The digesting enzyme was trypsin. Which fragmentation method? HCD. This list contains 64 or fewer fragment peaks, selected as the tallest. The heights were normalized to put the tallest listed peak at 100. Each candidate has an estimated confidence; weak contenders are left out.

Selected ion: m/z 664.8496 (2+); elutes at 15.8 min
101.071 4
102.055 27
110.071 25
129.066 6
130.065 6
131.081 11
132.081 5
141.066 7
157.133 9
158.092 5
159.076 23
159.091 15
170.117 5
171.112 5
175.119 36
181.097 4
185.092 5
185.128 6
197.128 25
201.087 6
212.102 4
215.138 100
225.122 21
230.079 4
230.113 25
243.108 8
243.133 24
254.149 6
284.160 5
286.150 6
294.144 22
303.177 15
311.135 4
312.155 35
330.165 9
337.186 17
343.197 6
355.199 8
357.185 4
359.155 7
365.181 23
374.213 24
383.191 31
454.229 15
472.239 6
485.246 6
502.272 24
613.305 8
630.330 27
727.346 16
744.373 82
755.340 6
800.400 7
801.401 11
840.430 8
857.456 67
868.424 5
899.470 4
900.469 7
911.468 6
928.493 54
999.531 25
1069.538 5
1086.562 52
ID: ELSAALNQQAQR
Conf.: very high
Next best: none in contention
PTMs: none; Chemical formula: C54H93N19O20; Monoisotopic mass: 1327.6844 Da; Precursor error: +0.2 ppm; Intensity explained: 78%; Measured neutral mass: 1327.685 Da; Order taken from the database: E1-L2
Fragment assignments:
101.071 Imm-Q
102.055 a1
131.081 internal SA-CO
141.066 internal SA-H2O
157.133 internal AL-CO
158.092 y1-NH3
159.076 internal SA
175.119 y1
185.128 internal AL
212.102 internal SAA-H2O
215.138 a2
225.122 b2-H2O
230.113 internal SAA
243.108 internal NQ
243.133 b2
286.150 y2-NH3
303.177 y2
312.155 b3-H2O
330.165 b3
343.197 internal LSAA
357.185 y3-NH3
374.213 y3
383.191 b4-H2O
454.229 b5-H2O
472.239 b5
485.246 y4-NH3
502.272 y4
613.305 y5-NH3
630.330 y5
727.346 y6-NH3
744.373 y6
840.430 y7-NH3
857.456 y7
911.468 y8-NH3
928.493 y8
999.531 y9
1069.538 y10-NH3
1086.562 y10